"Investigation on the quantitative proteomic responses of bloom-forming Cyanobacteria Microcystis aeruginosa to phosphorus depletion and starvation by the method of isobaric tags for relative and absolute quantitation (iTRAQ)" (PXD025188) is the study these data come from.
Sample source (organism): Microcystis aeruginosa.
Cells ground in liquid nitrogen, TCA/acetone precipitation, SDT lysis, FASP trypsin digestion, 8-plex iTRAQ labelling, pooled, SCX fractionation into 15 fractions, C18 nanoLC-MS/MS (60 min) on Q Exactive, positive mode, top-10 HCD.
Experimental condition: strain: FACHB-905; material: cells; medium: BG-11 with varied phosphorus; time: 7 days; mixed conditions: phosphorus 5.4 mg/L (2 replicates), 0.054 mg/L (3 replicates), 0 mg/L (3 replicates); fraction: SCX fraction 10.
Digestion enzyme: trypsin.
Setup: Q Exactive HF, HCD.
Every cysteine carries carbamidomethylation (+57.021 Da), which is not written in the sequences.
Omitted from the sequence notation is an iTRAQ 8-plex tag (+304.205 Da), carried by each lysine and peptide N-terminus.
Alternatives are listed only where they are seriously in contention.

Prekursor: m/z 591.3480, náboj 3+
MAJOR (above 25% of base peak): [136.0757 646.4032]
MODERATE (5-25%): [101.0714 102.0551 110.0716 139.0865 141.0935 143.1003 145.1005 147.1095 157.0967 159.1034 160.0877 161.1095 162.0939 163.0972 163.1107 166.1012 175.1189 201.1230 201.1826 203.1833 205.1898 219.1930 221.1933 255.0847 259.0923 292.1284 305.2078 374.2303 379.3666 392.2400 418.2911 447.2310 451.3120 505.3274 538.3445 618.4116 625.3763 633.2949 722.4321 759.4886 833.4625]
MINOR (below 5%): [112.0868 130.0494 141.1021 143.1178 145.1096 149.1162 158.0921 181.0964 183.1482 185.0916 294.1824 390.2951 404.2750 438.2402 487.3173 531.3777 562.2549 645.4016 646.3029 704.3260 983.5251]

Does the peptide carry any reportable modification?
None to report.

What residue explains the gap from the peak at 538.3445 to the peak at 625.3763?
The two peaks differ by 87.0318; this matches serine (S), residue mass 87.0320.

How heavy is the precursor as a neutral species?
1771.022 Da, where the mass equals 3 times (m/z − 1.00728).

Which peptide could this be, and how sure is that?
IIDIYQPSSK, probability 99%

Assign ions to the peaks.
- Q immonium, 101.07
- Y immonium, 136.08
- PS-CO internal, 157.10
- PS internal, 185.09
- YQ internal, 292.13
- tag ion, 305.21
- a1, 390.30
- b1, 418.29
- y1, 451.31
- b2, 531.38
- y2, 538.34
- a3, 618.41
- y3, 625.38
- b3, 646.40
- y4, 722.43
- b4, 759.49
- y5-NH3, 833.46

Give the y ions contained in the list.
y1, y2, y3 and y4.